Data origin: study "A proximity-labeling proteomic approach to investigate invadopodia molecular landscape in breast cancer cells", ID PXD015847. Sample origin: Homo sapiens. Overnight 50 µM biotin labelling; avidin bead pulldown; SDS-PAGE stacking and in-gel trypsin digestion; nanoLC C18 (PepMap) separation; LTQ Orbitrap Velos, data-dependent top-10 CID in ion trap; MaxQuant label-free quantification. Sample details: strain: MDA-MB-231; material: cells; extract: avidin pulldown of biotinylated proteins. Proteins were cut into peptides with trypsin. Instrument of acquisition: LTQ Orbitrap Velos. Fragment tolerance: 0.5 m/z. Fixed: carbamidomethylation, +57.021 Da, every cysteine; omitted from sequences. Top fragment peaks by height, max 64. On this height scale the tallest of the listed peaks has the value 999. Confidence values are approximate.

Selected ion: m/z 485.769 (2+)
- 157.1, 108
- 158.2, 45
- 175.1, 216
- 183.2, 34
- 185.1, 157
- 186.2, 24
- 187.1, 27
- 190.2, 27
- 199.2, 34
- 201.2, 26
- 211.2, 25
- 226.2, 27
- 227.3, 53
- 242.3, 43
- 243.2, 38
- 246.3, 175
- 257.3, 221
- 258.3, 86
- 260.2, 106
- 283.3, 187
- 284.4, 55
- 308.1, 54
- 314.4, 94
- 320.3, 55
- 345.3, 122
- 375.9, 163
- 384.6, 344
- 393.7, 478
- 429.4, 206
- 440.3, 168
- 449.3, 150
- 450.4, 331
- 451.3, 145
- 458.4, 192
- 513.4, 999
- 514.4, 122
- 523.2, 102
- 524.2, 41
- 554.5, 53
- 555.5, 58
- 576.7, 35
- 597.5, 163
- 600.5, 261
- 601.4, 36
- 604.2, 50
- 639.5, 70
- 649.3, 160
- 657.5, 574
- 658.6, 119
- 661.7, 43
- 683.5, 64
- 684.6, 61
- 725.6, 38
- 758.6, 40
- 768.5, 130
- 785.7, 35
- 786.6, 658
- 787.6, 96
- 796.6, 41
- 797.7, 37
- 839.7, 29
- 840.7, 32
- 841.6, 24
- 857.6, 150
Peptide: LAQ(deam)GSPAVAR (secure, 99%)
Formula: C41H71N13O14
Theoretical neutral mass: 969.5243 Da
Share of listed intensity explained: 64%
Species: Homo sapiens
Observed mass: 969.523 Da
Order not fixed by the main ion series: none
What each peak is: 513.4 y5 | 786.6 y8 | 657.5 y7 | 393.7 y8++ | 600.5 y6 | 257.3 y5++ | 175.1 y1 | 429.4 y9++ | 458.4 b5 | 246.3 y2 | 440.3 b5-H2O | 185.1 b2 | 857.6 y9 | 768.5 y8-H2O or a9 | 345.3 y3 | 514.4 y5 isotope | 658.6 y7 isotope | 157.1 y1-H2O or a2 | 787.6 y8 isotope | 314.4 b3 | 639.5 y7-H2O | 555.5 b6 | 796.6 b9 | 725.6 b8 | 601.4 y6 isotope